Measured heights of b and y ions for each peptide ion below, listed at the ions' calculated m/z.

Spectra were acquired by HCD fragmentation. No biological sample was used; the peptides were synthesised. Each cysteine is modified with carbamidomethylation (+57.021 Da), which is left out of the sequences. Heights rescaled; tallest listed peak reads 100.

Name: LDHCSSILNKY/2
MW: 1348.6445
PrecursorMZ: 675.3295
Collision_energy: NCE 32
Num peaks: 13
182.081 100 y(1)
310.176 65 y(2)
366.177 49 b(3)
424.219 22 y(3)
526.208 31 b(4)
537.303 21 y(4)
561.274 29 y(9)++
613.240 20 b(5)
700.272 49 b(6)
813.356 75 b(7)
926.440 42 b(8)
984.482 15 y(8)
1040.483 64 b(9)

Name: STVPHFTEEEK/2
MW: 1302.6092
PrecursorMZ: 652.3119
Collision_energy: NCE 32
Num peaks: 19
147.113 9 y(1)
189.087 21 b(2)
276.155 12 y(2)
288.155 2 b(3)
405.198 3 y(3)
460.211 40 y(7)++
508.738 100 y(8)++
522.267 2 b(5)
534.241 3 y(4)
558.272 7 y(9)++
635.288 14 y(5)
669.336 2 b(6)
782.357 37 y(6)
899.426 1 b(8)
919.416 17 y(7)
1016.468 73 y(8)
1028.468 4 b(9)
1115.537 3 y(9)
1157.511 2 b(10)

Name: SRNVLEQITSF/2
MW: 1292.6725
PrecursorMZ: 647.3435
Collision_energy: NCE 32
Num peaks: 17
166.086 43 y(1)
244.140 1 b(2)
253.118 54 y(2)
350.193 8 b(6)++
354.166 11 y(3)
358.183 2 b(3)
414.222 16 b(7)++
457.252 13 b(4)
467.250 1 y(4)
470.764 4 b(8)++
521.288 19 b(9)++
570.336 32 b(5)
699.378 49 b(6)
827.437 100 b(7)
940.521 49 b(8)
1041.569 32 b(9)
1128.601 8 b(10)

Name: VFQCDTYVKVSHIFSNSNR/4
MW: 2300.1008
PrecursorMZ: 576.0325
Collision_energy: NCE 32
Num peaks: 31
175.119 9 y(1)
247.144 17 b(2)
375.203 3 b(3)
376.194 4 y(3)
463.253 2 y(12)+++
487.744 10 y(8)++
490.237 9 y(4)
517.607 4 y(13)+++
531.260 11 y(9)++
551.290 9 y(14)+++
575.620 9 b(14)+++
577.269 40 y(5)
580.794 7 y(10)++
589.632 3 y(15)+++
642.976 20 y(16)+++
644.841 25 y(11)++
685.662 2 y(17)+++
694.376 21 y(12)++
724.337 100 y(6)
732.851 2 b(12)++
734.685 3 y(18)+++
775.907 15 y(13)++
826.431 14 y(14)++
837.421 33 y(7)
883.945 19 y(15)++
963.960 30 y(16)++
974.480 14 y(8)
1061.512 19 y(9)
1160.581 10 y(10)
1288.676 5 y(11)
1387.744 3 y(12)

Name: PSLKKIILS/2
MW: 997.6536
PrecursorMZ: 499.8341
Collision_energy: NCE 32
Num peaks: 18
106.050 22 y(1)
185.092 45 b(2)
219.134 58 y(2)
298.176 12 b(3)
334.229 9 b(6)++
390.771 86 b(7)++
407.792 4 y(7)++
426.271 17 b(4)
447.313 100 b(8)++
451.308 37 y(8)++
554.366 23 b(5)
573.397 13 y(5)
667.450 53 b(6)
701.492 25 y(6)
780.534 91 b(7)
814.576 15 y(7)
893.618 6 b(8)
901.608 24 y(8)

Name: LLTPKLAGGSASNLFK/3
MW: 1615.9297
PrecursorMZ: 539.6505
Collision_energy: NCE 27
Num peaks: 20
147.113 3 y(1)
227.175 28 b(2)
294.181 5 y(2)
328.223 6 b(3)
340.192 1 y(6)++
383.708 2 y(7)++
407.265 2 y(3)
521.308 2 y(4)
596.838 17 y(12)++
608.340 11 y(5)
645.364 46 y(13)++
679.377 8 y(6)
695.888 100 y(14)++
737.492 1 b(7)
752.430 11 y(15)++
766.409 3 y(7)
823.431 3 y(8)
880.452 8 y(9)
951.489 8 y(10)
1064.573 6 y(11)

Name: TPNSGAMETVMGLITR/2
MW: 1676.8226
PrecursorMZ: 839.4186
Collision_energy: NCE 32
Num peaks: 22
175.119 37 y(1)
199.108 39 b(2)
276.167 12 y(2)
313.151 9 b(3)
389.251 13 y(3)
400.183 22 b(4)
457.204 10 b(5)
502.335 5 y(4)
528.241 22 b(6)
559.356 41 y(5)
659.282 5 b(7)
683.347 6 y(13)++
690.397 45 y(6)
788.324 7 b(8)
788.895 52 y(15)++
890.513 73 y(8)
1019.555 80 y(9)
1150.596 100 y(10)
1221.633 38 y(11)
1278.654 64 y(12)
1365.687 62 y(13)
1479.729 45 y(14)

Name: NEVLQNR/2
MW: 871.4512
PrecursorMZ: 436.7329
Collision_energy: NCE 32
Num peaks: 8
175.119 10 y(1)
244.093 45 b(2)
289.162 15 y(2)
343.161 12 b(3)
417.220 37 y(3)
530.305 100 y(4)
629.373 83 y(5)
758.416 6 y(6)